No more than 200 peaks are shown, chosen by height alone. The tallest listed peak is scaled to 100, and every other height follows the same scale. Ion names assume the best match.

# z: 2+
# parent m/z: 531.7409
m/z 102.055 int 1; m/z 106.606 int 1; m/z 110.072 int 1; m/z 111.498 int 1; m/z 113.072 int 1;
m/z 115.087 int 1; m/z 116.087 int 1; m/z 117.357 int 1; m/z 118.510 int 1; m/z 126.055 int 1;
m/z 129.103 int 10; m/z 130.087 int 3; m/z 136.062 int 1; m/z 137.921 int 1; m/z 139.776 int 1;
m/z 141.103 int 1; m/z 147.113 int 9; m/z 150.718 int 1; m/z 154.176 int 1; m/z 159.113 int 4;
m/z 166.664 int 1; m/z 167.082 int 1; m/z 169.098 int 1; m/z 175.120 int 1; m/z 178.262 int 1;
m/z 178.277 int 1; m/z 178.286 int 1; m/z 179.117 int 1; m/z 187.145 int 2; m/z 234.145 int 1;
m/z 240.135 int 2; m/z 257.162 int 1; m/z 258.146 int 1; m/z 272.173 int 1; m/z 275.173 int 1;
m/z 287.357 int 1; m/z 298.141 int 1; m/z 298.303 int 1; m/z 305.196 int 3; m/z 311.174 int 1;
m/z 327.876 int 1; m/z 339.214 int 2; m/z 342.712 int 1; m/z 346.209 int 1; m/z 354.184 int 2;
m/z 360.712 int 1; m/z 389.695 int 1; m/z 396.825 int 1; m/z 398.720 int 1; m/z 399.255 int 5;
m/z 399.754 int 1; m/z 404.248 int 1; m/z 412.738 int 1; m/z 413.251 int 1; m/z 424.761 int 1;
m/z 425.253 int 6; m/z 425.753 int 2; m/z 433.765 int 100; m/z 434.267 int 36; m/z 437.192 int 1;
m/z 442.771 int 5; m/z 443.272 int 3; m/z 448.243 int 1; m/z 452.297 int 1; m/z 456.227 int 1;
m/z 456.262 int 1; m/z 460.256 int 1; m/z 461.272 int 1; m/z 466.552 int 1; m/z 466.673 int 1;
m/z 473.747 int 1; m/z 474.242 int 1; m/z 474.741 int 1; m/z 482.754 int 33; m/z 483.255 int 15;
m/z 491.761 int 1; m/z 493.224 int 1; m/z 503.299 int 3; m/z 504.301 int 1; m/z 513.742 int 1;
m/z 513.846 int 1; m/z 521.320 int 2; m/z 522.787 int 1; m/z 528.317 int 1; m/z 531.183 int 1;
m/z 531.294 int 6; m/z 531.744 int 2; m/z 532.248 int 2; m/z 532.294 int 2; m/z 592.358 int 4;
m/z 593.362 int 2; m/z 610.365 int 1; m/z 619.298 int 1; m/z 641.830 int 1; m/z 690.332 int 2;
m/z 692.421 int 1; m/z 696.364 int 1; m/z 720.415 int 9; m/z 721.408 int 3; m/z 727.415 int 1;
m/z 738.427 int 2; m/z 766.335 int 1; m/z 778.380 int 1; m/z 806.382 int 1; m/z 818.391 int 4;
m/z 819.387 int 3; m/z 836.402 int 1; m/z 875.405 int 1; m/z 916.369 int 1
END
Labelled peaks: 129.103 [y1-H2O], 130.087 [y1-NH3], 147.113 [y1], 257.162 [y2-H2O], 258.146 [y2-NH3], 275.173 [y2], 339.214 [b3-H3PO4], 342.712 [y6-H3PO4++], 346.209 [y3], 399.255 [y7-H3PO4++], 399.754 [y7-H3PO4++ 13C], 437.192 [b3], 448.243 [y7++], 452.297 [b4-H3PO4], 482.754 [precursor-H3PO4++], 483.255 [precursor-H3PO4++ 13C], 528.317 [y5-H3PO4], 531.744 [precursor++], 532.248 [precursor++ 13C], 619.298 [b5-H3PO4], 690.332 [b6-H3PO4], 818.391 [b7-H3PO4], 819.387 [b7-H3PO4 13C], 916.369 [b7]
Peptide matches:
  S[Phospho]LRLS[Phospho]AQK | very high
Monoisotopic mass: 1061.4672 Da
Precursor mass error: +0.1 ppm
Intensity explained: 29%
Bond coverage: 5 of 7
Precursor neutral mass: 1061.467 Da
Order not fixed by the main ion series: L2-R3, L4-S5

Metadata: The study covers Saccharomyces cerevisiae and Homo sapiens. Recorded for this sample: extract: phosphopeptides (Fe(III)-IMAC enrichment). The experiment used Orbitrap Fusion Lumos as its mass spectrometer.